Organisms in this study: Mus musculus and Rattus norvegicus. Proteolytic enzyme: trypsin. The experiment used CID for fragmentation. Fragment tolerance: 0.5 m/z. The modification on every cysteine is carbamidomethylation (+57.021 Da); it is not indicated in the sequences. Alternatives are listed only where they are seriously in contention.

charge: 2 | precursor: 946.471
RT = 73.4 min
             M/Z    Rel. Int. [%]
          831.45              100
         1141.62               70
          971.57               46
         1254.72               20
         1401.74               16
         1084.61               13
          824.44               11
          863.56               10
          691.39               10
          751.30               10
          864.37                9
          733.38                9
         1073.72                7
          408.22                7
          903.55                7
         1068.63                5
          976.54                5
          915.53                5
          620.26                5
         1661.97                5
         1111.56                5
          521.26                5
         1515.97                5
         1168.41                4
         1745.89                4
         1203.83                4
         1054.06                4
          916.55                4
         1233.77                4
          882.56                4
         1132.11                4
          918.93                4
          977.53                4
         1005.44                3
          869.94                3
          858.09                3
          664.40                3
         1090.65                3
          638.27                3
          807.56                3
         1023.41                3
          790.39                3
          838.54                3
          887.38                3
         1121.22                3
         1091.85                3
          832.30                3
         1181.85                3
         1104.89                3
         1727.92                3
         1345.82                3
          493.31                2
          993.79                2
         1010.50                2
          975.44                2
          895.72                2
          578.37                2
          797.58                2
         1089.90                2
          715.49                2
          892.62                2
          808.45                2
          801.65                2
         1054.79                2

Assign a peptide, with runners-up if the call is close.
TEPYFIGIFCFEAGIK
ID confidence: 99%
Also possible: -

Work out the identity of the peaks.
b5-H2O 620.26
b5 638.27
y6 664.40
b6-H2O 733.38
b6 751.30
b7-H2O 790.39
b7 808.45
y7 824.44
y14++ 831.45
b8-H2O 903.55
y8 971.57
b9 1068.63
y9 1084.61
y10 1141.62
y11 1254.72
y12 1401.74
y14 1661.97
b15-H2O 1727.92
b15 1745.89